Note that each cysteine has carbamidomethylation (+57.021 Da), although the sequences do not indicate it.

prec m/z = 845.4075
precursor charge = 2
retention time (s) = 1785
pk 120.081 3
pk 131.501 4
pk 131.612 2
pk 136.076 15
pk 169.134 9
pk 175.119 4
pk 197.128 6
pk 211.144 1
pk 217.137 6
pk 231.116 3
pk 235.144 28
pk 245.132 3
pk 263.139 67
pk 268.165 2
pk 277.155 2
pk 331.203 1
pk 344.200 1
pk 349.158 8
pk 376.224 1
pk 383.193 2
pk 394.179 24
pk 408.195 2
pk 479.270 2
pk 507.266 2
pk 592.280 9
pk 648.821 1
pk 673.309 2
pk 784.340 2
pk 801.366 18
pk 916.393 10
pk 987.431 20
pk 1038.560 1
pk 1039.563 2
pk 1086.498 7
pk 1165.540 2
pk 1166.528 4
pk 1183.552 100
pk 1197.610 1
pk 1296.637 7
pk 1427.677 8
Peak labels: {"y1": 175.119, "y5": 673.309, "y6": 801.366, "y7": 916.393, "y8": 987.431, "y9": 1086.498, "y10": 1183.552, "y10²⁺": 592.280, "y11": 1296.637, "y11²⁺": 648.821, "y12": 1427.677, "b2": 263.139, "b3": 394.179, "b4": 507.266, "y6-NH3": 784.340, "y10-H2O": 1165.540, "y10-NH3": 1166.528, "a2": 235.144, "a4": 479.270, "PV-CO internal": 169.134, "PV internal": 197.128, "LP internal": 211.144, "ML-CO internal": 217.137, "VM internal": 231.116, "ML internal": 245.132, "PVA internal": 268.165, "VML internal": 344.200, "PVAD internal": 383.193, "imm Y": 136.076}
Candidate: YVMLPVADQD[Dehydrated]QCIR
Probability correct: 85%
Not ruled out: none of these, probability 15%
Mods: dehydration on D10
Molecular formula: C73H116N20O22S2
Calculated monoisotopic mass: 1688.8014 Da
Precursor mass error: -0.6 ppm
Share of listed intensity explained: 93%
Cleavages seen: 9 of 13
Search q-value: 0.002
Precursor neutral mass: 1688.800 Da
Order not fixed by the main ion series: Y1-V2, D10-I13

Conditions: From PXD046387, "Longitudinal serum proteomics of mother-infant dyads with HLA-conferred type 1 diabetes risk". Derived from Homo sapiens. Sample details: material: serum; clinical group: HLA-conferred type 1 diabetes risk; time: time of delivery. The proteins underwent trypsin digestion. Instrument and fragmentation method: Q Exactive HF, HCD.